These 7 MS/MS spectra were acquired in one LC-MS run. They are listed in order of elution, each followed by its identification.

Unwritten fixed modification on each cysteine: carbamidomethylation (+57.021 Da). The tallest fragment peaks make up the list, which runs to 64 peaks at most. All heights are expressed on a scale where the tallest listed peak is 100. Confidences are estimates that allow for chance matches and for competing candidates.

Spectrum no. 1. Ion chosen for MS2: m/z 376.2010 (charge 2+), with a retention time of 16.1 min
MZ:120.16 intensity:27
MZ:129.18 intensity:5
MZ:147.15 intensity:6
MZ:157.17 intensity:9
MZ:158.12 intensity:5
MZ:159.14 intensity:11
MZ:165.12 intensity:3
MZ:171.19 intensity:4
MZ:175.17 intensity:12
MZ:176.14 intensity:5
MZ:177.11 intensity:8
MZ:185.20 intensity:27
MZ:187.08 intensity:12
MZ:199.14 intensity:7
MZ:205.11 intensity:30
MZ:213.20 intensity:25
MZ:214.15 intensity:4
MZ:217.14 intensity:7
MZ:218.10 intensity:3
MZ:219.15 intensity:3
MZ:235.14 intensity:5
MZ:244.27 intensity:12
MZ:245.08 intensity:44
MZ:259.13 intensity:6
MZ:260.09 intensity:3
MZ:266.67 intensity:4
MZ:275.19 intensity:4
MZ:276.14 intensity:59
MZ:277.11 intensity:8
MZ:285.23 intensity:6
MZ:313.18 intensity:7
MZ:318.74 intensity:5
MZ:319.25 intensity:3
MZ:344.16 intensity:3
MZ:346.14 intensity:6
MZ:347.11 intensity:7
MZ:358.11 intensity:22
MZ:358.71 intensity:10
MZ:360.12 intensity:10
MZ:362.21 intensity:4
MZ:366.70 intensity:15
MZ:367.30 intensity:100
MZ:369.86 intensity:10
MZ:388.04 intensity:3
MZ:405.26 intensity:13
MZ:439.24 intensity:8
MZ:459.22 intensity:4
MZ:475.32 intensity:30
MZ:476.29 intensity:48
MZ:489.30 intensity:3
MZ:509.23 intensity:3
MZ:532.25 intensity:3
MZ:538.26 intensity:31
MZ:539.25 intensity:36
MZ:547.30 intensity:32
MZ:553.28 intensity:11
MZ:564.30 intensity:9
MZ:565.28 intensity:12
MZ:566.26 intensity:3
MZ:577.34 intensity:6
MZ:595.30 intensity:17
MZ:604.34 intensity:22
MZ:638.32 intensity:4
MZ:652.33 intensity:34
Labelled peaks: 147.15 [y1 +K], 276.14 [y2 +E], 439.24 [y3 +Y], 538.26 [y4 +V], 595.30 [y5 +G], 652.33 [y6 +G], 157.17 [b2 +VG], 214.15 [b3 +G], 313.18 [b4 +V], 476.29 [b5 +Y], 259.13 [y2-NH3], 285.23 [a4], 367.30 [precursor-H2O++]
Interpretation: VGGVYEK (prob. 99%)
Calculated monoisotopic mass: 750.3912 Da | Precursor error: -5.0 ppm | Bonds covered: 6 of 6 | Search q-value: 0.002 | Neutral mass: 750.387 Da

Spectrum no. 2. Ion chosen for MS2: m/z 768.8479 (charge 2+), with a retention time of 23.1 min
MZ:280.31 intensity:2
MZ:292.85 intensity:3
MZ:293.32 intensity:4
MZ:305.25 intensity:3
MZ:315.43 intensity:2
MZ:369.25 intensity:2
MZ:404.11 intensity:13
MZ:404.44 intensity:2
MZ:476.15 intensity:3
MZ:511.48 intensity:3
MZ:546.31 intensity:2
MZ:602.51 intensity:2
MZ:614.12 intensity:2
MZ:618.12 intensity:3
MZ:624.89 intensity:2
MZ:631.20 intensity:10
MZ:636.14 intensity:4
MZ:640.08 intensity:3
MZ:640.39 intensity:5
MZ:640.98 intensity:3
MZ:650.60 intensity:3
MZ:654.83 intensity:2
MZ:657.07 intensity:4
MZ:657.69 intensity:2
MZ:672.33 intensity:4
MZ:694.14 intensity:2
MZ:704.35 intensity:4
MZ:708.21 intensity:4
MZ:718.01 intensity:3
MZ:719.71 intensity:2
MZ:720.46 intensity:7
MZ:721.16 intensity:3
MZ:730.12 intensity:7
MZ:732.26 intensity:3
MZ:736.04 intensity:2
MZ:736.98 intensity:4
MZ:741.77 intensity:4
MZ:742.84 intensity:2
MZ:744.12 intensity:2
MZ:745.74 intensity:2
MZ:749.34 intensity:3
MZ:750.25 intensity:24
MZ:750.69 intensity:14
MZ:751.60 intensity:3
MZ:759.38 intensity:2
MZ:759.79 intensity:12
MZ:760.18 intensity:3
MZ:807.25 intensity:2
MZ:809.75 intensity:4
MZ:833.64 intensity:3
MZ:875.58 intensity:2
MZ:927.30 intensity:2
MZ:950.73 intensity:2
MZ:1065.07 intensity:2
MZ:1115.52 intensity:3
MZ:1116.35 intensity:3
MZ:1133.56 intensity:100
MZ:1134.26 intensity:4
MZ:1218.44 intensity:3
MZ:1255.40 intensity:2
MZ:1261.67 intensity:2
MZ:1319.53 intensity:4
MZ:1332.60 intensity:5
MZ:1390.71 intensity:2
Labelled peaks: 546.31 [y5], 720.46 [y7 +SS], 1133.56 [y11], 1261.67 [y12 +Q], 631.20 [y12++], 1332.60 [y13 +A], 404.11 [b4], 1218.44 [b12], 1319.53 [b13 +T], 1390.71 [b14 +A], 1115.52 [y11-H2O], 759.79 [precursor-H2O++]
Interpretation: GM[+15.9949]AQPDNSSSNLTAK (prob. 99%)
Calculated monoisotopic mass: 1535.6886 Da | Precursor error: -4.8 ppm | Bonds covered: 8 of 14 | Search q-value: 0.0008 | Neutral mass: 1535.681 Da

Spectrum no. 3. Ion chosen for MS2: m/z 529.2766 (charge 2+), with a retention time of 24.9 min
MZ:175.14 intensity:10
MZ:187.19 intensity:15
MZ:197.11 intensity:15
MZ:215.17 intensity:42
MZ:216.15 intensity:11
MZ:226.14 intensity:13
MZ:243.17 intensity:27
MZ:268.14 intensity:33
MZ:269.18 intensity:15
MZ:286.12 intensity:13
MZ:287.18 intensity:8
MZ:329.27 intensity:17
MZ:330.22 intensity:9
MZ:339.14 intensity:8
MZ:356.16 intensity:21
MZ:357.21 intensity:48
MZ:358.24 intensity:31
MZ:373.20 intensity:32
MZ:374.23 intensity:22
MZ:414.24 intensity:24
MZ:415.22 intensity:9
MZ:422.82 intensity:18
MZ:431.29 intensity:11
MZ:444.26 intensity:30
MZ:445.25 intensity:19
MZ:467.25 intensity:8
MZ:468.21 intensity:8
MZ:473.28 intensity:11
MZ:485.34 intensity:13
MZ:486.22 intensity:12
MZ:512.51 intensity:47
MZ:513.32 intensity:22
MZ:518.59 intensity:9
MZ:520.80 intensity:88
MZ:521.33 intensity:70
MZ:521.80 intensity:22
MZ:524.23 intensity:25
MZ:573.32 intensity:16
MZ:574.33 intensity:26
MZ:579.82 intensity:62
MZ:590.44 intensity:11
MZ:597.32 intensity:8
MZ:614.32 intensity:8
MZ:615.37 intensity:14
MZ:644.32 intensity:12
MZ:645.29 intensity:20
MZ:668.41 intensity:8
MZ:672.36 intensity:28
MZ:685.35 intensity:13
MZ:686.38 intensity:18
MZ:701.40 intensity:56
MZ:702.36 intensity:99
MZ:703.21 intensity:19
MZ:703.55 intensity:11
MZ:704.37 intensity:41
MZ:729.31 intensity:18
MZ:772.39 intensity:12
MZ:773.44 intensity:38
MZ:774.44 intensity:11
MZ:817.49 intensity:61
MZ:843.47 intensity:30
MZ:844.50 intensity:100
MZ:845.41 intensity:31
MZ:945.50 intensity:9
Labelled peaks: 373.20 [y3 +PEK], 444.26 [y4 +A], 573.32 [y5 +E], 644.32 [y6 +A], 701.40 [y7 +G], 772.39 [y8 +A], 843.47 [y9 +A], 215.17 [b2 +LT], 286.12 [b3 +A], 357.21 [b4 +A], 414.24 [b5 +G], 485.34 [b6 +A], 614.32 [b7 +E], 685.35 [b8 +A], 356.16 [y3-NH3], 197.11 [b2-H2O], 268.14 [b3-H2O], 339.14 [b4-H2O], 467.25 [b6-H2O], 597.32 [b7-NH3], 668.41 [b8-NH3], 187.19 [a2], 329.27 [a4], 415.22 [b5 M+1]
Interpretation: LTAAGAEAPEK (prob. 99%)
Calculated monoisotopic mass: 1056.5451 Da | Precursor error: -6.1 ppm | Bonds covered: 7 of 10 | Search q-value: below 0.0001 | Neutral mass: 1056.539 Da

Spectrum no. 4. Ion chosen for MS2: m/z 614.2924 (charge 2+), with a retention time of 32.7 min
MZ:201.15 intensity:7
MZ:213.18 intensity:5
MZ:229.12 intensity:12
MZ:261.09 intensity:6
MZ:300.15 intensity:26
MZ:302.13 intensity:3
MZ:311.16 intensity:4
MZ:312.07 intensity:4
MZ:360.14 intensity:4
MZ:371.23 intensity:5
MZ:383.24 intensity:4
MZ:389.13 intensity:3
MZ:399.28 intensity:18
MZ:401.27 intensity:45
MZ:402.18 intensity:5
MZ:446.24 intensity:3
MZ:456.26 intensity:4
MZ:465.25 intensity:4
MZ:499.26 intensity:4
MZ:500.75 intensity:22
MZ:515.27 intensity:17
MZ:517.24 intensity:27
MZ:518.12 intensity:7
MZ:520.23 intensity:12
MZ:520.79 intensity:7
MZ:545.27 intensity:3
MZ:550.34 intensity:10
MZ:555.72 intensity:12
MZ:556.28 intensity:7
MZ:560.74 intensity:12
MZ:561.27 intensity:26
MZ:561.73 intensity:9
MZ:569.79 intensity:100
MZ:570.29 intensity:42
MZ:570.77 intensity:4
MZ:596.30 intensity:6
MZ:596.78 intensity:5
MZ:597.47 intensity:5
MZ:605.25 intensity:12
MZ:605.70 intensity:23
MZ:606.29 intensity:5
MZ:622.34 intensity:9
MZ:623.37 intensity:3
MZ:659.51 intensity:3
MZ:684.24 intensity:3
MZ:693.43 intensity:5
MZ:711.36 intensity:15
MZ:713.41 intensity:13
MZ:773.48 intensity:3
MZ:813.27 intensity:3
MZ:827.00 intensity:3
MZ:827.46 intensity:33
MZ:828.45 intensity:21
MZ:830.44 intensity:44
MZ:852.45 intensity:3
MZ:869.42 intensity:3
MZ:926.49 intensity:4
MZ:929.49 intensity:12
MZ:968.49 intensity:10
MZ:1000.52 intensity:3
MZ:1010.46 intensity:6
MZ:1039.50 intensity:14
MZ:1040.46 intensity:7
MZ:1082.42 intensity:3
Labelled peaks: 401.27 [y4], 515.27 [y5 +N], 711.36 [y7 +PV], 926.49 [y9 +SK], 302.13 [b3 +ADD], 389.13 [b4 +S], 517.24 [b5 +K], 713.41 [b7 +PV], 827.46 [b8 +N], 1039.50 [b10 +PD], 520.23 [b10++], 383.24 [y4-H2O], 693.43 [y7-H2O], 371.23 [b4-H2O], 499.26 [b5-H2O], 569.79 [b11++ or y11-H2O++], 605.25 [precursor-H2O++], 402.18 [y4 M+1], 518.12 [b5 M+1], 828.45 [b8 M+1], 1040.46 [b10 M+1]
Interpretation: ADDSKPVNPDVA (prob. 99%)
Calculated monoisotopic mass: 1226.5779 Da | Precursor error: -6.2 ppm | Bonds covered: 6 of 11 | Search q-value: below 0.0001 | Neutral mass: 1226.570 Da

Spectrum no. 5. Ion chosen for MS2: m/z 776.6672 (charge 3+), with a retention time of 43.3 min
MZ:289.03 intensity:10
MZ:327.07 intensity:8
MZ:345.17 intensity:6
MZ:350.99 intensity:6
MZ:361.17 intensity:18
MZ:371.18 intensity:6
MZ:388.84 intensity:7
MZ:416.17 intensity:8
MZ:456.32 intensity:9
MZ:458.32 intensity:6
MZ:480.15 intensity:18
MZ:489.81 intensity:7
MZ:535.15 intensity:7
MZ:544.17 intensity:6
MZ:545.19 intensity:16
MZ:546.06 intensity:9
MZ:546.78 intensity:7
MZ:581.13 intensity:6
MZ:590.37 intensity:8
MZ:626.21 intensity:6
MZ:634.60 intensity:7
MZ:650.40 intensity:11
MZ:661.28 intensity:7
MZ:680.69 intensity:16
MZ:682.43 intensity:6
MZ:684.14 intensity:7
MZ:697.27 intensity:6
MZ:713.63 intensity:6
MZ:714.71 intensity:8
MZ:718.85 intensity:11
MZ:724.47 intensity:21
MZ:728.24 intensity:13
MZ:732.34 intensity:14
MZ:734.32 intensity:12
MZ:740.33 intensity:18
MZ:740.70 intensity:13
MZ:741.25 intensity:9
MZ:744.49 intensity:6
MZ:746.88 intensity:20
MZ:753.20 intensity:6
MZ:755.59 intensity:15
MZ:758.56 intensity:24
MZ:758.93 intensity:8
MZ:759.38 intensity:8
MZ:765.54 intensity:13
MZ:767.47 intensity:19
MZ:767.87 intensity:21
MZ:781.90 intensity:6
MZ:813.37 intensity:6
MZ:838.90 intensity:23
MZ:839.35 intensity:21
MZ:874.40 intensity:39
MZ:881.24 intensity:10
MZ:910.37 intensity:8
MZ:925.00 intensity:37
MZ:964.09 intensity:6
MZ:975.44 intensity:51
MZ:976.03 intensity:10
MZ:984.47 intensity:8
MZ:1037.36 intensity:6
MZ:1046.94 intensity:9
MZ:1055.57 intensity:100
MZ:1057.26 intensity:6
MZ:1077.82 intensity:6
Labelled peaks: 361.17 [y3 +ADR], 680.69 [y12++], 724.47 [y13++ +S], 781.90 [y14++ +D], 838.90 [y15++ +N], 874.40 [y16++ +A], 925.00 [y17++ +T], 975.44 [y18++ +T], 1055.57 [y19++ +C], 480.15 [b4], 581.13 [b5 +T], 881.24 [b8 +AND], 984.47 [b18++]
Interpretation: AM[+15.9949]CTTANDSPQTASRPFDADR (prob. 99%)
Calculated monoisotopic mass: 2326.9907 Da | Precursor error: -4.7 ppm | Bonds covered: 9 of 20 | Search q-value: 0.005 | Neutral mass: 2326.980 Da

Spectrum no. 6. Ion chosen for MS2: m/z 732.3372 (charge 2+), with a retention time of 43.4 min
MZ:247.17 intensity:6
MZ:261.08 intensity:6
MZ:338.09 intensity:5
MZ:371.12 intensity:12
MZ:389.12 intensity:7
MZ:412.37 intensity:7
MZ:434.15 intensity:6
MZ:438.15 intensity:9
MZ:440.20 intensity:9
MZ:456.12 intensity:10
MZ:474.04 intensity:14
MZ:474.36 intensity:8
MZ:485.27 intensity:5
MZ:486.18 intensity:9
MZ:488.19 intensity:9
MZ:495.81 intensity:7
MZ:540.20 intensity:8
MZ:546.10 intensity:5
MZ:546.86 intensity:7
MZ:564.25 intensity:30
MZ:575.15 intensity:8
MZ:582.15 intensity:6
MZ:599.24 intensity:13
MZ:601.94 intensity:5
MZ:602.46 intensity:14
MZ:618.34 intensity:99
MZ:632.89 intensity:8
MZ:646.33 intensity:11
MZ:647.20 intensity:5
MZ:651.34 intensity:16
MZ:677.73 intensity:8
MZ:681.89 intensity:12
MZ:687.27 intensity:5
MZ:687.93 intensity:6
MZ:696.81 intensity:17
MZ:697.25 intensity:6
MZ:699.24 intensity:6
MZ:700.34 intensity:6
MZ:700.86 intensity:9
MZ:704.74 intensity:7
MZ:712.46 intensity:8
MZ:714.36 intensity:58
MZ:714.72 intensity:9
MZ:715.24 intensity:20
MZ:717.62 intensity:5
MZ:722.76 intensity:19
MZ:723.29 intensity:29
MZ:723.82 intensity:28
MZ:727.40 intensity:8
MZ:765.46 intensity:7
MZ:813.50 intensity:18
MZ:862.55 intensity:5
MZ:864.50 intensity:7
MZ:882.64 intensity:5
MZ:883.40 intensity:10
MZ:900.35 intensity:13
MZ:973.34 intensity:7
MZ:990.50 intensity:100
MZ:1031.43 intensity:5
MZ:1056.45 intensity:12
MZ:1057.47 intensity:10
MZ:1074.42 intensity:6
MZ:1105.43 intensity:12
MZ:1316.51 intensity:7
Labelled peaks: 338.09 [y2 +YR], 564.25 [y4 +PE], 651.34 [y5 +S], 765.46 [y6 +N], 990.50 [y8 +PQ], 495.81 [y8++], 1105.43 [y9 +D], 474.04 [b5], 699.24 [b7 +PQ], 813.50 [b8 +N], 900.35 [b9 +S], 546.10 [y4-H2O], 973.34 [y8-NH3], 456.12 [b5-H2O], 883.40 [b9-NH3], 723.29 [precursor-H2O++]
Interpretation: GLSTDPQNSPEYR (prob. 99%)
Calculated monoisotopic mass: 1462.6688 Da | Precursor error: -6.1 ppm | Bonds covered: 6 of 12 | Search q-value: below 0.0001 | Neutral mass: 1462.660 Da

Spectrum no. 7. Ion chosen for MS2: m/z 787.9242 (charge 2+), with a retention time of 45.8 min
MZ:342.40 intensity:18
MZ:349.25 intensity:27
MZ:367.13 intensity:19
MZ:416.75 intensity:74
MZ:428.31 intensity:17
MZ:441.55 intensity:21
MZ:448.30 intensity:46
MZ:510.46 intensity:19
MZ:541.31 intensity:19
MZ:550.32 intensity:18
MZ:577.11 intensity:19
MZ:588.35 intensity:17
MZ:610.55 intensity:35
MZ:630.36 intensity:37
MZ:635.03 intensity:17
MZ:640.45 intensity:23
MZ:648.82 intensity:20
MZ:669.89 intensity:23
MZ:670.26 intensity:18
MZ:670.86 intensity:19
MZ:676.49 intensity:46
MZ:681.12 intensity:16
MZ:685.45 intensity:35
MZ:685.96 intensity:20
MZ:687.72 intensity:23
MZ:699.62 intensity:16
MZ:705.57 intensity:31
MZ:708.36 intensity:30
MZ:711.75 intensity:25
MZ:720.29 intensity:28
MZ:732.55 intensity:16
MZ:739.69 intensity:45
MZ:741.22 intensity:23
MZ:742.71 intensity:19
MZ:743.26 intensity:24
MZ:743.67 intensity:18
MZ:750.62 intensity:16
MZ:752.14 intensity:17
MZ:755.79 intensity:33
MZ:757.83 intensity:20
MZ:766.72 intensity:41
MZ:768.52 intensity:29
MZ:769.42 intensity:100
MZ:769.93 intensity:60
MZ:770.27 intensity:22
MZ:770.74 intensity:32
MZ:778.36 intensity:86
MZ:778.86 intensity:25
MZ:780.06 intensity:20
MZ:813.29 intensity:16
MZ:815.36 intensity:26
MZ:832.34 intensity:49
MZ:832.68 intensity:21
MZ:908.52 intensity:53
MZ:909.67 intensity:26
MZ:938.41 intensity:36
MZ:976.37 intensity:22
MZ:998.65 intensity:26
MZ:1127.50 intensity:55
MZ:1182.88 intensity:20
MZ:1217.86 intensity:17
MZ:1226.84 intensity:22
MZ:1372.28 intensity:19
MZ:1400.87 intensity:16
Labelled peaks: 349.25 [y3 +SSR], 448.30 [y4 +V], 577.11 [y5 +E], 676.49 [y6 +V], 832.34 [y7 +R], 416.75 [y7++], 428.31 [b4], 743.26 [b7 +TVD], 998.65 [b9 +RV], 1127.50 [b10 +E], 1226.84 [b11 +V], 1400.87 [b13 +SS], 610.55 [b6-H2O], 778.86 [precursor-H2O++]
Interpretation: VLQSTVDRVEVSSR (prob. 99%)
Calculated monoisotopic mass: 1573.8424 Da | Precursor error: -5.4 ppm | Bonds covered: 7 of 13 | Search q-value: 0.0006 | Neutral mass: 1573.834 Da

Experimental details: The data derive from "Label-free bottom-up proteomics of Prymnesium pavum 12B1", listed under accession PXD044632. Biological source: Prymnesium parvum. Bottom-up label-free proteomics of the haptophyte alga Prymnesium parvum strain 12B1, aimed at finding tryptic peptides that confirm expression of the putative giant PKZILLA polyketide synthase proteins. One cell pellet was digested and injected three times as technical replicates. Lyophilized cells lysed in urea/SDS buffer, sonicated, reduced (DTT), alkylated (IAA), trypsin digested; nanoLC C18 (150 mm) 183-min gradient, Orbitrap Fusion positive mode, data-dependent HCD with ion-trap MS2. Protease for the digest: trypsin. Instrument: Orbitrap Fusion, CID. MS2 resolution: low (0.5 m/z tolerance).